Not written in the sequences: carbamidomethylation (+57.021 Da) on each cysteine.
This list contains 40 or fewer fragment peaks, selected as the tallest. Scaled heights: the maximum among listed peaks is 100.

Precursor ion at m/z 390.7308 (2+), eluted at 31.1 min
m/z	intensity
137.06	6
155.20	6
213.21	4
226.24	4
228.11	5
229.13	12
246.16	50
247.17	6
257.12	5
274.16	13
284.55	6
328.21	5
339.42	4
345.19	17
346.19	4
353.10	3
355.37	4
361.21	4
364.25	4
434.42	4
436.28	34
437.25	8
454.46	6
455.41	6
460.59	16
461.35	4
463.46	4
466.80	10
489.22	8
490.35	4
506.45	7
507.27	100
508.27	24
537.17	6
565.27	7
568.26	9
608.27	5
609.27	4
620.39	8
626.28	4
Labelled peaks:
155.20	y1+
246.16	a3+
274.16	b3+
345.19	b4+
436.28	y4+
437.25	y4+ isotope
507.27	y5+
508.27	y5+ isotope
608.27	b7-H2O+
626.28	b7+
Putative peptide: MAAAPALK[Label:13C(6)15N(2)] 98%
Chemical formula: C28[13C]6H61N7[15N]2O9S
Calculated monoisotopic mass: 779.4455 Da
Precursor mass error: +2.0 ppm
Bond coverage: 3 of 7
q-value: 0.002
Protein's organism: Homo sapiens
Measured neutral mass: 779.447 Da
Order taken from the database: M1-A3, P5-L7

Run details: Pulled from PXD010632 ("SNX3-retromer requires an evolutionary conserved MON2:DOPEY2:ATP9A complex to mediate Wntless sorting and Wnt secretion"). Organism(s): Homo sapiens. Recorded for this sample: strain: RPE-1; material: cell lysate; extract: GFP nanotrap immunoprecipitation; silac channels: GFP (light), GFP-SNX3 (medium), GFP-SNX12 (heavy). Protease: trypsin. Precursors were fragmented using CID; instrument: LTQ Orbitrap Velos. Fragment m/z values are accurate only to about 0.5.